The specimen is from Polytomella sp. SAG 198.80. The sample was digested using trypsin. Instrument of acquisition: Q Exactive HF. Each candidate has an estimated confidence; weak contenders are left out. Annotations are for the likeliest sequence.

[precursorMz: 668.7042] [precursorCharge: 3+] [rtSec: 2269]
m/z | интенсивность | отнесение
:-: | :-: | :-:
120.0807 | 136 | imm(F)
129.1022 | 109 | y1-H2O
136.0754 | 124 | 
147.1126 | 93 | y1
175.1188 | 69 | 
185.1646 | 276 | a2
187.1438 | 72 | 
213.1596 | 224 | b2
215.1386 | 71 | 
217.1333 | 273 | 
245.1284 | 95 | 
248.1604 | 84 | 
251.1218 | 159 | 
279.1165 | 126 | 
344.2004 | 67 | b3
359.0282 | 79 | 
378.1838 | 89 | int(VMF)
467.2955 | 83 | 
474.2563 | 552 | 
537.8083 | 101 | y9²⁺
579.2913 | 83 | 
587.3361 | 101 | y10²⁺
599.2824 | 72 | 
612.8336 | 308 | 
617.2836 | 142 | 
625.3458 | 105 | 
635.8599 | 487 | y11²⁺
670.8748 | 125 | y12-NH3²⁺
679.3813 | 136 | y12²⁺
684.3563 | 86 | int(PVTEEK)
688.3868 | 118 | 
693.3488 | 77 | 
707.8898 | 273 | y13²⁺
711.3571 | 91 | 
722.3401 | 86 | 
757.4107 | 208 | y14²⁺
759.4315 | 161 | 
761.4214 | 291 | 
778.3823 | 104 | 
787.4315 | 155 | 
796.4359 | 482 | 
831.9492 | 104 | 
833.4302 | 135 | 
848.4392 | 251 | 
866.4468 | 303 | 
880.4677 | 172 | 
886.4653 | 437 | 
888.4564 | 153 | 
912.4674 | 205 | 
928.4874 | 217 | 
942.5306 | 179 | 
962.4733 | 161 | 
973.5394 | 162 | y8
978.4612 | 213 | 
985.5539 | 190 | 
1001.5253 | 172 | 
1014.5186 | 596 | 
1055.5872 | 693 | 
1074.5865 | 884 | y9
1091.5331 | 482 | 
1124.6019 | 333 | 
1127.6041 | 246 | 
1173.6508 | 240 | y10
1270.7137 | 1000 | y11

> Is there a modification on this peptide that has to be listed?
No, none.

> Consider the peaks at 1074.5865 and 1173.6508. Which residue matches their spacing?
The residue matching the gap of 99.0643 is valine (V), residue mass 99.0684.

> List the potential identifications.
IVMFVGSPVTEEKEVLVK
Match probability: 99%

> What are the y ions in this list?
y1, y8, y9, y10, y11, y12, y13 and y14.

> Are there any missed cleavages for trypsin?
No cut occurred after K13, so the count is 1.

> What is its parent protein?
26S proteasome non-ATPase regulatory subunit 4 homolog (PPAR00522_LOCUS6014, A0A7S0UUQ9, Polytomella parva), residues 107 to 124.